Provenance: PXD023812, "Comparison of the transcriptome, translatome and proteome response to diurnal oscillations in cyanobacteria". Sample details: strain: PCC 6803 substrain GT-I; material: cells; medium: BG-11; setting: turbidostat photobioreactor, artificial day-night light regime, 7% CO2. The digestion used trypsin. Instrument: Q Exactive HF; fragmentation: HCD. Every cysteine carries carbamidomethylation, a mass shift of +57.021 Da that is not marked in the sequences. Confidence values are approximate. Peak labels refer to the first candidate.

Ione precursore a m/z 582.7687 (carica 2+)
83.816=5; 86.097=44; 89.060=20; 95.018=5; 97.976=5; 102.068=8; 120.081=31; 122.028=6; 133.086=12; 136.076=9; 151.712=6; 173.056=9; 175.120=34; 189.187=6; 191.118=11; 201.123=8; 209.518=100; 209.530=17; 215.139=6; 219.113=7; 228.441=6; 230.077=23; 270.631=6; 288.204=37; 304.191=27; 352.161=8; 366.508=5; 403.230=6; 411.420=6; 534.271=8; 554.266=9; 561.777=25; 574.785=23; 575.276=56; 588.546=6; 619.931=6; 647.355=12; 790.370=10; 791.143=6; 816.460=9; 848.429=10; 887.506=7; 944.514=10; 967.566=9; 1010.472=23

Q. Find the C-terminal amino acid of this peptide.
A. Arginine [R].

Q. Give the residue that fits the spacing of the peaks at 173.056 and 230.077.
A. The two peaks differ by 57.021; this matches glycine (G), residue mass 57.021.

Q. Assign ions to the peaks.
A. 175.120: y1, 288.204: y2, 403.230: y3, 534.271: y4, 647.355: y5, 848.429: y7, 173.056: b2, 230.077: b3, 86.097: imm L/I

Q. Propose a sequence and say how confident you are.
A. DGGSSNLMDLR (confident)

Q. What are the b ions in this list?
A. b2 and b3.

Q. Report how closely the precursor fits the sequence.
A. The expected m/z is 582.7693, making the error -1.1 ppm.